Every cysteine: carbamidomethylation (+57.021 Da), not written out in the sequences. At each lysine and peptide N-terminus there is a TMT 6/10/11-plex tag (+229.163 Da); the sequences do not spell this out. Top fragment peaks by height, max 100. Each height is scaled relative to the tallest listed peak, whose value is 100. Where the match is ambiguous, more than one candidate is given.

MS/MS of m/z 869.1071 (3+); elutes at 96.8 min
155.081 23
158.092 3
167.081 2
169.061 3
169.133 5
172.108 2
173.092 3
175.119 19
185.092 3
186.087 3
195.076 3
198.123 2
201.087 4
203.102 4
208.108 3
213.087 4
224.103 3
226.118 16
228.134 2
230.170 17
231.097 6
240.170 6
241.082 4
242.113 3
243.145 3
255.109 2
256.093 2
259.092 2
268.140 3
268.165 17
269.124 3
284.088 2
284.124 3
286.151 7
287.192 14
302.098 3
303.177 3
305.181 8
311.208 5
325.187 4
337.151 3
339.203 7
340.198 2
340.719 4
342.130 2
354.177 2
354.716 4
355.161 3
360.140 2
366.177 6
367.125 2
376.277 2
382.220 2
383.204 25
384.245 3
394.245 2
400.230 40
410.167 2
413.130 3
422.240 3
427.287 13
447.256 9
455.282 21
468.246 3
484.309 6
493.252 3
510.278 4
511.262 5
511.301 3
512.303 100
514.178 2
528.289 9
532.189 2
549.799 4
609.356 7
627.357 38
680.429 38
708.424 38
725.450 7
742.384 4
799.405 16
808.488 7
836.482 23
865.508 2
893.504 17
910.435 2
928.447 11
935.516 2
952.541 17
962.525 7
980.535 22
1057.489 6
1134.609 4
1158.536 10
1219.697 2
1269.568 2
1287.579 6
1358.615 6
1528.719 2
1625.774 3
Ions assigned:
y(1)	175.119
y(2)	303.177
y(3)	400.230
y(4)	528.289
y(5)	627.357
y(6)	742.384
y(7)	799.405
y(8)	928.447
y(9)	1057.489
y(10)	1158.536
y(11)	1287.579
y(12)	1358.615
y(14)	1528.719
y(15)	1625.774
b(1)	287.192
b(2)	384.245
b(3)	455.282
b(4)	512.303
b(5)	609.356
b(6)	708.424
b(7)	836.482
b(8)	893.504
b(9)	980.535
b(11)	1134.609
y(1)-17	158.092
y(2)-17	286.151
y(3)-18	382.220
y(3)-17	383.204
y(4)-18	510.278
y(4)-17	511.262
y(8)-18	910.435
y(11)-18	1269.568
b(9)-18	962.525
a(3)	427.287
a(4)	484.309
a(6)	680.429
a(7)	808.488
a(8)	865.508
a(9)	952.541
int. GP	155.081
int. SP-18	167.081
int. AE-28	173.092
int. SP	185.092
int. QG	186.087
int. QP-28	198.123
int. AE	201.087
int. ET-28	203.102
int. ET-18	213.087
int. GSP-18	224.103
int. QP	226.118
int. VQ	228.134
int. ET	231.097
int. EE-18	241.082
int. GSP	242.113
int. EE	259.092
int. PGL	268.165
int. EGD-18	284.088
int. EGD	302.098
int. PVQ	325.187
int. PGLA	339.203
int. ETE-18	342.130
int. QPQ	354.177
int. ETE	360.140
int. PAGPV	422.240
int. PGLAE	468.246
whole tag	230.170
Candidates, best first:
- GPAGPVQGSPGLAETEEGDVQPQR [0.99]
Formula: C107[13C]4H178N31[15N]O40 | Calculated mass: 2604.2983 Da | Precursor error: +0.5 ppm | Matched intensity: 86% | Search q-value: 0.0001 | Protein: Lymphocyte-specific protein 1 (LSP1, A0A0B8S055) | Location: 161-184 | Protein's organism: Sus scrofa | Neutral mass: 2604.299 Da

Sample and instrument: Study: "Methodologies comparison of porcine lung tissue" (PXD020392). The sample under study is from Sus scrofa domesticus. Sample details: material: lung tissue; tmt mix: control and hydrogen sulfide inhalation lung samples; fraction: fraction 4. Proteolysis was carried out with trypsin. Which instrument and fragmentation? Orbitrap Fusion Lumos and HCD.